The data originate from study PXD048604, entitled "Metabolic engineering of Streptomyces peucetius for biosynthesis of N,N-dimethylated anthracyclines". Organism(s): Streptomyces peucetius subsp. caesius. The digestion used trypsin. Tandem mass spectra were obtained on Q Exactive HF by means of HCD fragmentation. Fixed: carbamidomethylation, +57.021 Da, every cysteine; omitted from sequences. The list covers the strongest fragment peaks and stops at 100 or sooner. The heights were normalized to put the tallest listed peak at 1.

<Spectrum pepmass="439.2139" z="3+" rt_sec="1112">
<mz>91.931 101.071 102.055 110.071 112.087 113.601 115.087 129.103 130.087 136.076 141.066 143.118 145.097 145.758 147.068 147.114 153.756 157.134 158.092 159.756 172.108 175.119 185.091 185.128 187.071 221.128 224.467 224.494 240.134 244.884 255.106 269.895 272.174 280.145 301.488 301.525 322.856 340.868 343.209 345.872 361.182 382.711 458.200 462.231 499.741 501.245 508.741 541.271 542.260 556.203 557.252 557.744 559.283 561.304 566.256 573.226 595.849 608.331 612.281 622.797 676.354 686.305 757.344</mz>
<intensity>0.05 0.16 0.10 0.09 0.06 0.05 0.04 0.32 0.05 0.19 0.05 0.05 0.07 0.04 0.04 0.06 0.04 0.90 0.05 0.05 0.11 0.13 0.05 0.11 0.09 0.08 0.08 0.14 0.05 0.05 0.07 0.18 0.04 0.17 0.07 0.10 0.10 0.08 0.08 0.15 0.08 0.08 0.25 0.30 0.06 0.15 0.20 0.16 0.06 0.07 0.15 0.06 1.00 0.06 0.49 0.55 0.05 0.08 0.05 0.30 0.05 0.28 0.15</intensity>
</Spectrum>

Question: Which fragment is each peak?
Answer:
- y3 +REG, 361.182
- y4 +T, 462.231
- y5 +P, 559.283
- y5++, 280.145
- y9++, 508.741
- y10++ +D, 566.256
- y11++ +L, 622.797
- b2 +AL, 185.128
- b7, 757.344
- y2-H2O, 187.071
- y5-H2O, 541.271
- y5-NH3, 542.260
- y9-H2O++, 499.741
- y10-H2O++, 557.252
- y10-NH3++, 557.744
- b11-NH3++, 612.281
- a2, 157.134
- internal DRGE, 458.200
- imm(E), 102.055
- imm(R-NH3), 112.087

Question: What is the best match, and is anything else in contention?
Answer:
1. ALDRGEDPTREG: 99%

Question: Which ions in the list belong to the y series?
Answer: y3, y4, y5, y9, y10 and y11.

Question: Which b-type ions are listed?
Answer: b2 and b7.